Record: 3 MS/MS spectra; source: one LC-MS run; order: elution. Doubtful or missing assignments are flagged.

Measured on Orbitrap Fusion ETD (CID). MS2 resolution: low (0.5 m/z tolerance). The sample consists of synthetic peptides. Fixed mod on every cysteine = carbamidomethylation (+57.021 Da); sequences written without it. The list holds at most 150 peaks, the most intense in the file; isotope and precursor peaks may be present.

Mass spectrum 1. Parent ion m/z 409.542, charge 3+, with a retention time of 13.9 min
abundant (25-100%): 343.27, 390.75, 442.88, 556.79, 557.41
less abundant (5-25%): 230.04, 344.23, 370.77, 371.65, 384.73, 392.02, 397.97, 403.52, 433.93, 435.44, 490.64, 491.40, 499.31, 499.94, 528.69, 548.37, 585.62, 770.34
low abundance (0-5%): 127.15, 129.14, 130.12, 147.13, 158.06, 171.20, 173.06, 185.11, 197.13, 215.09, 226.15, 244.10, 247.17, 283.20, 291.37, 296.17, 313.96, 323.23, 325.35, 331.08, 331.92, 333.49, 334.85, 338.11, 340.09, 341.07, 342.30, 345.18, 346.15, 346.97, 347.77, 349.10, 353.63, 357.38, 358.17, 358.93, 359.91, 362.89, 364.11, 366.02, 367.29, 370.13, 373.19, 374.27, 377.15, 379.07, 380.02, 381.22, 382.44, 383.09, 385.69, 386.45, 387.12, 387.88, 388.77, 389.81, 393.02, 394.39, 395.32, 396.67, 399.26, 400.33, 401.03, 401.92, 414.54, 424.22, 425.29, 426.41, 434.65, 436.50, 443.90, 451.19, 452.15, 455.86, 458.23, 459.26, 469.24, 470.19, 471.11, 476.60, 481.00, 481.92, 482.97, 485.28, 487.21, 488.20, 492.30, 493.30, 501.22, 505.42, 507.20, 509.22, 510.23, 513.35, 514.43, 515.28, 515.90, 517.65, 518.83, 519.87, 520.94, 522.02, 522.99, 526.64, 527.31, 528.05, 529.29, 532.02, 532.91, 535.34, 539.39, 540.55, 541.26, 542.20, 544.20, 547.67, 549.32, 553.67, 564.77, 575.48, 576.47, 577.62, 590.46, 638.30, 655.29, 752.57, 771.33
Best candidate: GNSPNSEPPTPK selected as M+2
ID confidence: possible
Next best: SRLGNNEGHSR (unlikely)
More than one peptide fits the precursor and some of the fragments.
Measured neutral mass: 1225.604 Da (M+2 peak)
Peak labels (first sequence): y1+ (147.13), y2+ (244.10), y5+ (539.39), y8++ (435.44), y10++ (527.31), b5+ (470.19), b6+ (557.41), b8++ (392.02), b5+ isotope (471.11)

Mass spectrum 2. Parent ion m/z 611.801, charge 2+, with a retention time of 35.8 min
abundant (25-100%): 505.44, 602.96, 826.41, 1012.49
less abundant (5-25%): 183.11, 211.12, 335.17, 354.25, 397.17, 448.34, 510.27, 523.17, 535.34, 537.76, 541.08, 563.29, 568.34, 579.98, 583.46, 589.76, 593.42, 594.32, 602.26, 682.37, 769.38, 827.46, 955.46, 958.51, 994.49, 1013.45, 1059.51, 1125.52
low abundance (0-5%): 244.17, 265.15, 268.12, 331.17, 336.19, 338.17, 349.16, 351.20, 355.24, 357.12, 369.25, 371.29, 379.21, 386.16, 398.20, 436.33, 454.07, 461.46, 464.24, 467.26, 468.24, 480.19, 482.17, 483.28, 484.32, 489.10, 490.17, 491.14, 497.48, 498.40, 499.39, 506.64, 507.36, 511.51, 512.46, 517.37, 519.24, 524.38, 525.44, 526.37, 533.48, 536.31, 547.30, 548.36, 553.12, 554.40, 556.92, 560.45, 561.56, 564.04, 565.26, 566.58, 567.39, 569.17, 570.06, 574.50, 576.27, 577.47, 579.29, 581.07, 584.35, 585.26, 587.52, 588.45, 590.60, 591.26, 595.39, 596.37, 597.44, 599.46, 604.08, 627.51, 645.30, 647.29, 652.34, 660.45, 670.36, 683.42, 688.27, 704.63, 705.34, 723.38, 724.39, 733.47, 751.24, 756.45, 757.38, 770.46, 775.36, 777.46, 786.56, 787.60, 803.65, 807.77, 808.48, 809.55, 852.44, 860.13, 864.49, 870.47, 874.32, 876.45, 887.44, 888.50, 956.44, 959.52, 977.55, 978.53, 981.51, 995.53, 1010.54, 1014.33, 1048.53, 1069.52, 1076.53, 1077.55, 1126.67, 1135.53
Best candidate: PLGEGSFSICR
ID confidence: confident
Modified residues: only the fixed ones
Chemical formula: C52H83N15O17S
Intensity explained: 50%
Measured neutral mass: 1221.587 Da
Peak labels: y2+ (335.17), y3+ (448.34), y4+ (535.34), y5+ (682.37), y6+ (769.38), y7+ (826.41), y8+ (955.46), y9+ (1012.49), y10+ (1125.52), y10++ (563.29), b2+ (211.12), b3+ (268.12), b4+ (397.17), b7+ (688.27), b8+ (775.36), b10+ (1048.53), y9-H2O+ (994.49), b4-H2O+ (379.21), b5-H2O+ (436.33), b7-H2O+ (670.36), b9-H2O+ (870.47), a2+ (183.11), a4+ (369.25), precursor-H2O++ (602.96), b4+ isotope (398.20), y4+ isotope (536.31), y5+ isotope (683.42), y6+ isotope (770.46), y7+ isotope (827.46), y8+ isotope (956.44), y9+ isotope (1013.45), y10+ isotope (1126.67)

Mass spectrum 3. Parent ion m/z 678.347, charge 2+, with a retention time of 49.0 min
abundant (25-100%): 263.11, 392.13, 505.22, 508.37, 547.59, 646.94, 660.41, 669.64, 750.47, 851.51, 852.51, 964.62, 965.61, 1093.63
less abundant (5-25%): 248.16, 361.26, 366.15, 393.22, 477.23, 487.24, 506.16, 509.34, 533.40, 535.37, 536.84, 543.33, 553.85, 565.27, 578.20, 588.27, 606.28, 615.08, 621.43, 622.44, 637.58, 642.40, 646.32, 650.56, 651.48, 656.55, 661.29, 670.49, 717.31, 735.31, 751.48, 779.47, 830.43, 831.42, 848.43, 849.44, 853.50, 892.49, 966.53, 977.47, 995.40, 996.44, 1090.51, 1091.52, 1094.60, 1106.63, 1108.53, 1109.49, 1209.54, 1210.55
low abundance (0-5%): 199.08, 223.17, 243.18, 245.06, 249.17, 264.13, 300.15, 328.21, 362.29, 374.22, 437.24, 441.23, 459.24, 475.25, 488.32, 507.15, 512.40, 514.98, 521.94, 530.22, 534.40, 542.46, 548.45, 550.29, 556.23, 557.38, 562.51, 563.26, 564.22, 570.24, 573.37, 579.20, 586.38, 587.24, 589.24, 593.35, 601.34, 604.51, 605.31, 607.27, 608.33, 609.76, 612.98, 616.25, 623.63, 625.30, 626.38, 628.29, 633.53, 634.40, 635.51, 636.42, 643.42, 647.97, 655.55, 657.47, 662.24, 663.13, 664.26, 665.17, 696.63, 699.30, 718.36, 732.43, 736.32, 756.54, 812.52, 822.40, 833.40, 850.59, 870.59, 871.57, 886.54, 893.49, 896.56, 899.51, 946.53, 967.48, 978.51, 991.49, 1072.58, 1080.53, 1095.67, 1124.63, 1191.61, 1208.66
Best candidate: M[+15.9949]DELTELFITK
ID confidence: confident
Modified residues: oxidation on M1
Chemical formula: C60H98N12O21S
Intensity explained: 63%
Measured neutral mass: 1354.679 Da
Specificity: one end was not made by the enzyme
Peak labels: y2+ (248.16), y3+ (361.26), y4+ (508.37), y5+ (621.43), y6+ (750.47), y7+ (851.51), y8+ (964.62), y9+ (1093.63), y9++ (547.59), y10+ (1208.66), b2+ (263.11), b3+ (392.13), b4+ (505.22), b5+ (606.28), b6+ (735.31), b7+ (848.43), b8+ (995.40), b9+ (1108.53), b10+ (1209.54), y6-H2O+ (732.43), y8-H2O+ (946.53), b2-H2O+ (245.06), b3-H2O+ (374.22), b4-H2O+ (487.24), b5-H2O+ (588.27), b6-H2O+ (717.31), b7-H2O+ (830.43), b8-H2O+ (977.47), b9-H2O+ (1090.51), a4+ (477.23), precursor-H2O++ (669.64), y3+ isotope (362.29), b3+ isotope (393.22), b4+ isotope (506.16), y4+ isotope (509.34), b5-H2O+ isotope (589.24), b5+ isotope (607.27), b6-H2O+ isotope (718.36), b6+ isotope (736.32), y6+ isotope (751.48), b7-H2O+ isotope (831.42), b7+ isotope (849.44), y7+ isotope (852.51), y8+ isotope (965.61), b8-H2O+ isotope (978.51), b8+ isotope (996.44), y9+ isotope (1094.60), b9+ isotope (1109.49), b10+ isotope (1210.55)